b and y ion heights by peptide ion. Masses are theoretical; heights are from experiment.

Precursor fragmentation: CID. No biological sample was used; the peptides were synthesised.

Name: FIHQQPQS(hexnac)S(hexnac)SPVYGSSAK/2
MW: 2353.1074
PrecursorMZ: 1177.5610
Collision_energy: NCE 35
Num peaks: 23
392.214 10 y(4)
398.219 130 b(3)
449.235 140 y(5)
526.277 240 b(4)
612.299 280 y(6)
654.336 999 b(5)
751.389 10 b(6)
808.420 320 y(8)
879.447 120 b(7)
895.452 90 y(9)
978.955 10 y(15)++
1047.485 140 y(16)++
1068.990 60 b(16)++
1104.508 50 b(17)++
1185.563 40 y(10)
1475.675 50 y(11)
1546.702 30 b(10)
1643.755 30 b(11)
1700.786 370 y(13)
1742.823 30 b(12)
1828.845 60 y(14)
1905.886 30 b(13)
1956.903 30 y(15)

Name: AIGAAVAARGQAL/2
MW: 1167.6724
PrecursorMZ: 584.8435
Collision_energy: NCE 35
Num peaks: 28
185.128 24 b(2)
203.139 71 y(2)
242.150 47 b(3)
313.187 118 b(4)
331.198 12 y(3)
343.701 24 y(7)++
384.224 141 b(5)
388.219 118 y(4)
391.238 24 b(9)++
464.272 24 y(10)++
483.293 270 b(6)
483.778 482 b(11)++
492.783 82 y(11)++
519.296 999 b(12)++
544.320 212 y(5)
549.325 59 y(12)++
554.330 270 b(7)
615.357 353 y(6)
625.367 141 b(8)
686.394 599 y(7)
781.468 564 b(9)
785.463 341 y(8)
838.489 71 b(10)
856.500 235 y(9)
927.537 24 y(10)
966.548 388 b(11)
984.559 165 y(11)
1037.585 35 b(12)

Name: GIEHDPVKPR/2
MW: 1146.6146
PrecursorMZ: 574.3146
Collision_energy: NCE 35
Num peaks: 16
175.119 20 y(1)
272.172 90 y(2)
356.211 20 y(6)++
400.267 60 y(3)
424.741 200 y(7)++
437.214 90 b(4)
438.732 10 b(8)++
489.262 160 y(8)++
552.241 649 b(5)
596.388 999 y(5)
711.415 230 y(6)
748.362 40 b(7)
848.474 70 y(7)
876.457 90 b(8)
973.510 10 b(9)
977.516 30 y(8)

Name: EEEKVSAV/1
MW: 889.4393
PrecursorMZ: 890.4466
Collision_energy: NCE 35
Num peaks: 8
388.135 77 b(3)
503.319 166 y(5)
516.230 295 b(4)
615.298 986 b(5)
632.361 295 y(6)
702.330 410 b(6)
761.404 38 y(7)
773.368 999 b(7)